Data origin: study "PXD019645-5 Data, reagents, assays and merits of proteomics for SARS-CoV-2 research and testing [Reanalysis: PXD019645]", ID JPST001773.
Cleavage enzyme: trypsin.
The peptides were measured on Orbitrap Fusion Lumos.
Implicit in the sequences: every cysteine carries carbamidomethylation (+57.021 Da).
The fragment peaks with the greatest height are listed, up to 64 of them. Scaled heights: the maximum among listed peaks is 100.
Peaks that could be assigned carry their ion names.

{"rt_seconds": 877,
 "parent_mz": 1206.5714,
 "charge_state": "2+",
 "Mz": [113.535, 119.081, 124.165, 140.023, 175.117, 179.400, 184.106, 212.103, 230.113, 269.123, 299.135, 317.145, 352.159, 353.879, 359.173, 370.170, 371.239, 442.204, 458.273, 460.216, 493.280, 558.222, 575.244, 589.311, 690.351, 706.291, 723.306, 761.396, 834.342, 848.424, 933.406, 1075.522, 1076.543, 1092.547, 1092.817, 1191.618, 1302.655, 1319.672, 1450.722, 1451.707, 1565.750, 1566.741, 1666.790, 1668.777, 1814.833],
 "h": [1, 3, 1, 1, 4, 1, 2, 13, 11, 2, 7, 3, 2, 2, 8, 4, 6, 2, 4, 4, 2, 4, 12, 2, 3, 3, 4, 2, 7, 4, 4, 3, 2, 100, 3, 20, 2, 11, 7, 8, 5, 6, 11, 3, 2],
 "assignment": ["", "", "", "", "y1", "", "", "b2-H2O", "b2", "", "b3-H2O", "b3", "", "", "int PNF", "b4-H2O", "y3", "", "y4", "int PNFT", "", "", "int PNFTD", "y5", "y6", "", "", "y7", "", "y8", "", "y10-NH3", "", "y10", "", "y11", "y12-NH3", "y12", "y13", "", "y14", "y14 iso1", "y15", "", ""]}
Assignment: TQSAPNFTDMQVPFSATMSPVR 99%
Theoretical neutral mass: 2411.1250 Da
Mass error: +1.4 ppm
Matched intensity: 81%
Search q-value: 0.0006